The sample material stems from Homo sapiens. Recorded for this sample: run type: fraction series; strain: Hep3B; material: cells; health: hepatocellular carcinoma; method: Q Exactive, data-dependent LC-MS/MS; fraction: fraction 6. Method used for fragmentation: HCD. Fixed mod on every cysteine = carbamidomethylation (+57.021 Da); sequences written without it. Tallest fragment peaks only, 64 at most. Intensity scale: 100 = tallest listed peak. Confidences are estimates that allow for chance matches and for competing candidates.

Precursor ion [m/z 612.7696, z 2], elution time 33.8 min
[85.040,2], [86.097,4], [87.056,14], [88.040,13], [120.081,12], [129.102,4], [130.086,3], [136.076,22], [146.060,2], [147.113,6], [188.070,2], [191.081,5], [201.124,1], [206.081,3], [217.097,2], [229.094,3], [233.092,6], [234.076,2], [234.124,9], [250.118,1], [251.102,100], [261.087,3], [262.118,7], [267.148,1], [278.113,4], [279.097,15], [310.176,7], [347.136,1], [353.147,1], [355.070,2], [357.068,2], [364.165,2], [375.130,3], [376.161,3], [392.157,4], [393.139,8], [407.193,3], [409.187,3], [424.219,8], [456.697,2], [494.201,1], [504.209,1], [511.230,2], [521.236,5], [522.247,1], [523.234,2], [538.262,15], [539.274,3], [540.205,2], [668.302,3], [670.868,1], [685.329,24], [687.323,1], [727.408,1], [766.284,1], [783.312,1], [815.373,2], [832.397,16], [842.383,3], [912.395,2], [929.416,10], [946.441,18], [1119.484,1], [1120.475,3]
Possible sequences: {"DYNFFNNYK": "99%"}
Modifications: none
Chemical formula: C58H73N13O17
Error: -0.1 ppm
Explained intensity: 85%
Precursor neutral mass: 1223.525 Da
Stretches of unproven order: D1-Y2
Fragment annotation:
[85.040,2] "unassigned", [86.097,4] "unassigned", [87.056,14] "immonium N", [88.040,13] "a1", [120.081,12] "immonium F", [129.102,4] "y1-H2O", [130.086,3] "y1-NH3", [136.076,22] "immonium Y", [146.060,2] "unassigned", [147.113,6] "y1", [188.070,2] "unassigned", [191.081,5] "unassigned", [201.124,1] "unassigned", [206.081,3] "unassigned", [217.097,2] "unassigned", [229.094,3] "int NN", [233.092,6] "unassigned", [234.076,2] "unassigned", [234.124,9] "int NF-CO", [250.118,1] "int YN-CO", [251.102,100] "a2", [261.087,3] "b2-H2O", [262.118,7] "int NF", [267.148,1] "unassigned", [278.113,4] "int YN", [279.097,15] "b2", [310.176,7] "y2", [347.136,1] "unassigned", [353.147,1] "unassigned", [355.070,2] "unassigned", [357.068,2] "unassigned", [364.165,2] "unassigned", [375.130,3] "b3-H2O", [376.161,3] "int FNN", [392.157,4] "int NNY", [393.139,8] "b3", [407.193,3] "y3-NH3", [409.187,3] "int NFF", [424.219,8] "y3", [456.697,2] "unassigned", [494.201,1] "unassigned", [504.209,1] "unassigned", [511.230,2] "unassigned", [521.236,5] "y4-NH3", [522.247,1] "unassigned", [523.234,2] "unassigned", [538.262,15] "y4", [539.274,3] "unassigned", [540.205,2] "b4", [668.302,3] "y5-NH3", [670.868,1] "unassigned", [685.329,24] "y5", [687.323,1] "unassigned", [727.408,1] "unassigned", [766.284,1] "unassigned", [783.312,1] "b6-H2O", [815.373,2] "y6-NH3", [832.397,16] "y6", [842.383,3] "unassigned", [912.395,2] "unassigned", [929.416,10] "y7-NH3", [946.441,18] "y7", [1119.484,1] "unassigned", [1120.475,3] "unassigned"